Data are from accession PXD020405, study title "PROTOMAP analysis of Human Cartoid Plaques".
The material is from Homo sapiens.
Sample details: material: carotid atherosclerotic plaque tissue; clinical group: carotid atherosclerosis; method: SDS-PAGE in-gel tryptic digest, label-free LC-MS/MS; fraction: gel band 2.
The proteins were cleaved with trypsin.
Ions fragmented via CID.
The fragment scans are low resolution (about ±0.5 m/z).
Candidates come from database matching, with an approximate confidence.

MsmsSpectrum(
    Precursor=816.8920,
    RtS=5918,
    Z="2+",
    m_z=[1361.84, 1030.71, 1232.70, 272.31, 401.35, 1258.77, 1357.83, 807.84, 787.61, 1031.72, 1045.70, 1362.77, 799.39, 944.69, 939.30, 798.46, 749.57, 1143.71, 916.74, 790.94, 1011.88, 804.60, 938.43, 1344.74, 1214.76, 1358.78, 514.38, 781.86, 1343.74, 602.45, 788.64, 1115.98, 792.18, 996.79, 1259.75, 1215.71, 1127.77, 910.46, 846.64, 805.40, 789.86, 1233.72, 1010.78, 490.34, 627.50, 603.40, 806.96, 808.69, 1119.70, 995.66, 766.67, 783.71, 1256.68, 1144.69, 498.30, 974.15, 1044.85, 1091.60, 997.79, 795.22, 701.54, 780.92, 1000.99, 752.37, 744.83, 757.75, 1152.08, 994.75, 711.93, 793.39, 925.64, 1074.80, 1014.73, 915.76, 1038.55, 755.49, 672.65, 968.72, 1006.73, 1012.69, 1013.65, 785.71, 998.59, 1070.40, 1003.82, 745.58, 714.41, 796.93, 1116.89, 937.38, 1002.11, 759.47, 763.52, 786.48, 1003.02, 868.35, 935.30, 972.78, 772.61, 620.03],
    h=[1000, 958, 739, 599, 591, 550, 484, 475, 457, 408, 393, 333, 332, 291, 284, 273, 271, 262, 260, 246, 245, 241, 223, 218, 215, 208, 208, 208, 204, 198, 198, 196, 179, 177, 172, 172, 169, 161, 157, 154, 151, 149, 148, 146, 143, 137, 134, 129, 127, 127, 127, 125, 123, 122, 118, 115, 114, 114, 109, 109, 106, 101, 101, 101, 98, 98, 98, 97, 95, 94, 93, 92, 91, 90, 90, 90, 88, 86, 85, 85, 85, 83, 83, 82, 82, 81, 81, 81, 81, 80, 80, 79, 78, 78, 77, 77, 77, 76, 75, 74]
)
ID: TC[+71.0371]VDINEC[+57.0215]LLEPR (75%) or something unlisted (25%)
Observed mass: 1631.769 Da
Annotated peaks: {"b11+": 1361.84, "y8+": 1030.71, "b10+": 1232.70, "y2+": 272.31, "y3+": 401.35, "y10+": 1258.77, "y11+": 1357.83, "parent-H2O++": 807.84, "y6+": 787.61, "y8+ isotope": 1031.72, "b11+ isotope": 1362.77, "y9+": 1143.71, "y7+": 916.74, "b11-NH3+": 1344.74, "b10-H2O+": 1214.76, "y11+ isotope": 1358.78, "y4+": 514.38, "b11-H2O+": 1343.74, "y6+ isotope": 788.64, "y10+ isotope": 1259.75, "b10+ isotope": 1233.72, "b4+": 490.34, "y5+": 627.50, "b5+": 603.40, "b9+": 1119.70, "y12++": 766.67, "y9+ isotope": 1144.69}